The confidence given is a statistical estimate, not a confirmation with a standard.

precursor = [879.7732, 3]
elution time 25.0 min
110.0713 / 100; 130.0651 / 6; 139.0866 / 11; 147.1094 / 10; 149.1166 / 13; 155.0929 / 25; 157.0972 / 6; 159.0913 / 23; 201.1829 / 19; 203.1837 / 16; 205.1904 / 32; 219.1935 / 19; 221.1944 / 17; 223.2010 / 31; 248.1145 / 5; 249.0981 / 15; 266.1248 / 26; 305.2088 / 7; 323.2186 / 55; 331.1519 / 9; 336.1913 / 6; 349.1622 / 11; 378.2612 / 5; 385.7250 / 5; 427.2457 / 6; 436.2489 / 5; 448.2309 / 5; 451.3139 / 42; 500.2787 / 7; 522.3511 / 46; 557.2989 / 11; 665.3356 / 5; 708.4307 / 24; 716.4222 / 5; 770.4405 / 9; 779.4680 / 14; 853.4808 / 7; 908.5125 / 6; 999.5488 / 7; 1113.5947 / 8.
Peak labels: 451.31 (y1) | 522.35 (y2) | 708.43 (y3) | 779.47 (y4) | 908.51 (y5) | 336.19 (b3(2+)) | 770.44 (b4) | 385.73 (b4(2+)) | 436.25 (b5(2+)) | 999.55 (b6) | 500.28 (b6(2+)) | 1113.59 (b7) | 557.30 (b7(2+)) | 665.34 (b9(2+)) | 853.48 (b5-18) | 427.25 (b5-18(2+)) | 110.07 (Imm-H) | 159.09 (Imm-W) | 305.21 (intact tag)
Best candidate: (+304.21)-HQTVTQNTN(+0.98)GNNDEAWAK(+304.21)
How sure: good
Elemental formula: C97[13C]14H173N33[15N]2O39 | Monoisotopic mass: 2636.3040 Da | Precursor mass error: -2.4 ppm | Intensity explained: 50% | Bond coverage: 11 of 17 | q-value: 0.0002 | Neutral mass: 2636.298 Da

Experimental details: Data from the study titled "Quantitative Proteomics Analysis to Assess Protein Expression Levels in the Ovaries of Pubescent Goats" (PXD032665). Material from Capra hircus was analysed. Experimental condition: strain: Anhui white goat; material: ovary; itraq mix: prepubertal and pubertal ovaries. Digestion enzyme: trypsin. The mass spectrometer used for acquisition was Q Exactive HF.